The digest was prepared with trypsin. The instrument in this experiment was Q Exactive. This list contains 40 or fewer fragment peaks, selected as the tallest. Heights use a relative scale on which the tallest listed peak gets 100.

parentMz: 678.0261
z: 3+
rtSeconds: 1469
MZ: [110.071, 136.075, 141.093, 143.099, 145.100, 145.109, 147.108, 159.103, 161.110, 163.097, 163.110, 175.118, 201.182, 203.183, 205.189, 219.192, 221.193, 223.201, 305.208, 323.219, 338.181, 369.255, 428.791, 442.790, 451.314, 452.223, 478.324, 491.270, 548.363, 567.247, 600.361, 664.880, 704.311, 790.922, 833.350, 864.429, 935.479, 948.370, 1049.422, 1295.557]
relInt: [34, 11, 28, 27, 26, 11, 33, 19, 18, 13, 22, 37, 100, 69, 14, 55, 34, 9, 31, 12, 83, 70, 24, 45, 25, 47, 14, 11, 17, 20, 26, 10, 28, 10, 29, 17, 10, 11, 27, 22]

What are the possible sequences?
[+304.2054]-K[+304.2054]FVTDEHN[+0.9840]NYR
Conf.: almost certain

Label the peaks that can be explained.
y1 175.118
y2 338.181
y3 452.223
y4 567.247
y5 704.311
y6 833.350
y7 948.370
y8 1049.422
y10 1295.557
b1++ 369.255
b2++ 442.790
b5++ 600.361
b6++ 664.880
b8++ 790.922
immonium H 110.071
immonium Y 136.075
intact tag 305.208